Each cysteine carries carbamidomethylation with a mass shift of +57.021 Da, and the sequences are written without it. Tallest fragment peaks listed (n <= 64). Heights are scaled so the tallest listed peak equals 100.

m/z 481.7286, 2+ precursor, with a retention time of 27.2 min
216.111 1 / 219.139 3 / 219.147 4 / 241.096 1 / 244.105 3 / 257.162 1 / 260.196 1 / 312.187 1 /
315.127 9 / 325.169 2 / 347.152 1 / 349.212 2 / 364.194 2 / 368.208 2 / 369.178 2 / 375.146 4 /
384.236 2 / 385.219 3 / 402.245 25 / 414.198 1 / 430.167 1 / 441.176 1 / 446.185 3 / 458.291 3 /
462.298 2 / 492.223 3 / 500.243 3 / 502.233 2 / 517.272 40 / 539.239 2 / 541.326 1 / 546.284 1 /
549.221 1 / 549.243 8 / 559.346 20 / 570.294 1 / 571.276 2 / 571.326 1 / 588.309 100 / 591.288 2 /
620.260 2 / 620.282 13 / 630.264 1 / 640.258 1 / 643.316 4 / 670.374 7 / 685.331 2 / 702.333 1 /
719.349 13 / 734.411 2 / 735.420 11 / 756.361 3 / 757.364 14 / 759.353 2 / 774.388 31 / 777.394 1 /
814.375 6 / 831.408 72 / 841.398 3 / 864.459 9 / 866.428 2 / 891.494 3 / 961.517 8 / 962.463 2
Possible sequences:
* MGWADQVR - 99%
Modified residues: none | Chemical formula: C41H63N13O12S | Monoisotopic mass: 961.4440 Da | Precursor mass error: -1.4 ppm | Matched intensity: 66% | Bond coverage: 5 of 7 | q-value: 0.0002 | Protein: Pyruvate, phosphate dikinase (CCNA_01538, A0A0H3C7L8) | Residues: 545-552 | Precursor neutral mass: 961.443 Da | Termini: one end was not made by the enzyme
Fragment ions: y5 588.309, y7 831.408, y4 517.272, y6 774.388, y3 402.245, y6-NH3 757.364, internal ADQ 315.127, y7-NH3 814.375, b3 375.146, y4-NH3 500.243, b4 446.185, y3-NH3 385.219, y3-H2O 384.236, y2-NH3 257.162, y5-H2O 570.294, internal ADQV 414.198, a3 347.152

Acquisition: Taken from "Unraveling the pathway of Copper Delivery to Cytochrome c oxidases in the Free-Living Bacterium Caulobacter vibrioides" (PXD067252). The biological source of the sample is Caulobacter vibrioides NA1000. Recorded for this sample: strain: NA1000; material: whole cells. Digestion was done with trypsin. These spectra were measured on timsTOF Pro.